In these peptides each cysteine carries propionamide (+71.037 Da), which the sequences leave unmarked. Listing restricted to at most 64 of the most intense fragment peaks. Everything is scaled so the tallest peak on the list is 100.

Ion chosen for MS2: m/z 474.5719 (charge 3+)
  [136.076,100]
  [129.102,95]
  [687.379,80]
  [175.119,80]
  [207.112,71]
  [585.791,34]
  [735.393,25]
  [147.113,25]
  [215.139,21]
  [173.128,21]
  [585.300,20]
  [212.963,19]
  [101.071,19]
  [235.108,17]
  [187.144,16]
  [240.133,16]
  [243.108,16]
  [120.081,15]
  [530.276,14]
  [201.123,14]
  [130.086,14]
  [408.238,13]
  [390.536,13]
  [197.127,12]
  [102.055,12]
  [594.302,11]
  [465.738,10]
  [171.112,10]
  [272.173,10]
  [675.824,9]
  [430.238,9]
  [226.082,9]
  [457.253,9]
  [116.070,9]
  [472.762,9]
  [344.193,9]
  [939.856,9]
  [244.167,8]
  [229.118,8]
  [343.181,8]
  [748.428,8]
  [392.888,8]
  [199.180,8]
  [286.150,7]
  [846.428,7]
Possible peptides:
1. AYQDQ(deam)KPGTSGLR | confident
Modifications: deamidation on Q5 | Elemental formula: C60H96N18O22 | Share of listed intensity explained: 51% | Source protein: Phosphoglucomutase-1 (PGM1, Q08DP0) | Location: 11-23 | Taxon: Bos taurus | Precursor neutral mass: 1420.694 Da | Residues the ladder does not order: A1-Y2, P7-L12
Peak assignments: 136.076: imm. Y; 687.379: y7+; 175.119: y1+; 207.112: a2+; 585.791: y11-NH3++; 585.300: y11-H2O++; 101.071: imm. Q; 235.108: b2+; 530.276: y10++; 408.238: y8++; 594.302: y11++; 171.112: GL internal; 472.762: y9++; 344.193: y7++

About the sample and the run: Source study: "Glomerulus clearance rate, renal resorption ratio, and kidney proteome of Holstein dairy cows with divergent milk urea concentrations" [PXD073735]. The origin of the sample is Bos taurus. Conditions of this sample: strain: German Holstein; material: kidney cortex and medulla; medium: total mixed ration, 15% crude protein. The peptides come from proteins digested with trypsin. The experiment used Q Exactive HF as its mass spectrometer.